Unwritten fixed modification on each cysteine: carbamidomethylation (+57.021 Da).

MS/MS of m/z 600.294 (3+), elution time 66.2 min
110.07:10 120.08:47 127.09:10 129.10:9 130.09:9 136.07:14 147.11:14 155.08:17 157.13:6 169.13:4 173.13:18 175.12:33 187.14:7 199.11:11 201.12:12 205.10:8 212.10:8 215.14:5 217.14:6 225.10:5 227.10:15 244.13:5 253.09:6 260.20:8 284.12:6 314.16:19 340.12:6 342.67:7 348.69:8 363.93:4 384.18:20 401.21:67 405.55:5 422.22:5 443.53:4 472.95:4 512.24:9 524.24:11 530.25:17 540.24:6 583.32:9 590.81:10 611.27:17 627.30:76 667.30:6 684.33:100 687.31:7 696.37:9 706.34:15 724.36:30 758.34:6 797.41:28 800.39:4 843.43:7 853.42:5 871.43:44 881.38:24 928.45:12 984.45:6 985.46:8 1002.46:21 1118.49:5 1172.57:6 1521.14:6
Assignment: ALSHDSIFMLGPEPER
Match confidence: very strong
Protein: Acrosomal protein KIAA1210 (KIAA1210, Q9ULL0); Protein positions: 226-241; Species: Homo sapiens; Observed mass: 1797.860 Da; Stretches of unproven order: A1-D5, P14-E15
Ions assigned: imm(H) (110.07) | imm(F) (120.08) | int(GP-CO) (127.09) | int(GP) (155.08) | a2 (157.13) | int(LS-CO) (173.13) | y1 (175.12) | int(PE-CO) (199.11) | int(LS) (201.12) | int(SH) (225.10) | int(PE) (227.10) | int(HD) (253.09) | int(GPE) (284.12) | y5 2+ (314.16) | int(SHD) (340.12) | y6 2+ (342.67) | y3-NH3 (384.18) | y3 (401.21) | y4-H2O (512.24) | b5 (524.24) | y4 (530.25) | b6 (611.27) | y5 (627.30) | y6-NH3 (667.30) | y6 (684.33) | a7 (696.37) | b7-H2O (706.34) | b7 (724.36) | y7 (797.41) | a8 (843.43) | b8-H2O (853.42) | b8 (871.43) | y8 (928.45) | b9-H2O (984.45) | b9 (1002.46) | b11 (1172.57)

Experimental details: Sample origin: Homo sapiens. The sample: clinical group: histologically normal; time: adult; material: ovary; extract: SDS-PAGE gel protein fractionation; method: gel fractionation, LTQ Orbitrap Elite; fraction: 07. The peptides come from proteins digested with trypsin. Fragmentation was done with HCD.